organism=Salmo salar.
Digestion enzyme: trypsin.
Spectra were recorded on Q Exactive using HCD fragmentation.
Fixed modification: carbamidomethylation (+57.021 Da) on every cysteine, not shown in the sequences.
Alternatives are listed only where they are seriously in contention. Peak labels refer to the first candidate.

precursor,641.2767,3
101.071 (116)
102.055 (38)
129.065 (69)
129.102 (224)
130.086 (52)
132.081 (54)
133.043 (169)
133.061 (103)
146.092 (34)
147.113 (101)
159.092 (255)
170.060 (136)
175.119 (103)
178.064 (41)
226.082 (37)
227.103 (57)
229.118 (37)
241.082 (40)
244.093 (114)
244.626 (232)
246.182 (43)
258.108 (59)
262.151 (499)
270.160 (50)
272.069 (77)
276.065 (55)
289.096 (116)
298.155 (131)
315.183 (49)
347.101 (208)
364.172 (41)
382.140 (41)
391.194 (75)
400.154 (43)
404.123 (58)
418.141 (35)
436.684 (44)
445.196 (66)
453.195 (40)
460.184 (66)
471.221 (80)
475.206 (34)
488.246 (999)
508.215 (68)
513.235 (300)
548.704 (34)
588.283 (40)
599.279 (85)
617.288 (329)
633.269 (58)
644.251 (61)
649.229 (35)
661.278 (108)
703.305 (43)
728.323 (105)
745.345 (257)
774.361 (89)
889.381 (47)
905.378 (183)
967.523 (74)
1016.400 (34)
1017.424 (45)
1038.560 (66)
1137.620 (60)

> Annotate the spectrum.
- Imm-Q, 101.071
- Imm-E, 102.055
- Imm-C(cam), 133.043
- Imm-W, 159.092
- y1, 175.119
- internal-EP, 227.103
- internal-ID, 229.118
- internal-DQ, 244.093
- y4^2, 244.626
- internal-QE, 258.108
- y2, 262.151
- internal-CD, 276.065
- internal-QC, 289.096
- b2-17, 298.155
- b2, 315.183
- internal-CDA, 347.101
- y6-18^2, 364.172
- y3, 391.194
- internal-DQC, 404.123
- internal-CQE, 418.141
- b7-17^2, 436.684
- b7^2, 445.196
- y7^2, 453.195
- internal-CDAI, 460.184
- y4-17, 471.221
- b3, 475.206
- y4, 488.246
- y8-18^2, 508.215
- y5-18, 599.279
- y5, 617.288
- b5-17, 644.251
- b5, 661.278
- y6-17, 728.323
- y6, 745.345
- b6, 774.361
- b7, 889.381
- y7, 905.378
- y8-17, 1016.400

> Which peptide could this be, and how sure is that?
1. WKCDAIDQCQEPESR: 99%

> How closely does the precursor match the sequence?
The mass error is -0.6 ppm, as the calculated m/z is 641.2771.

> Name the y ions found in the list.
y1, y2, y3, y4, y5, y6 and y7.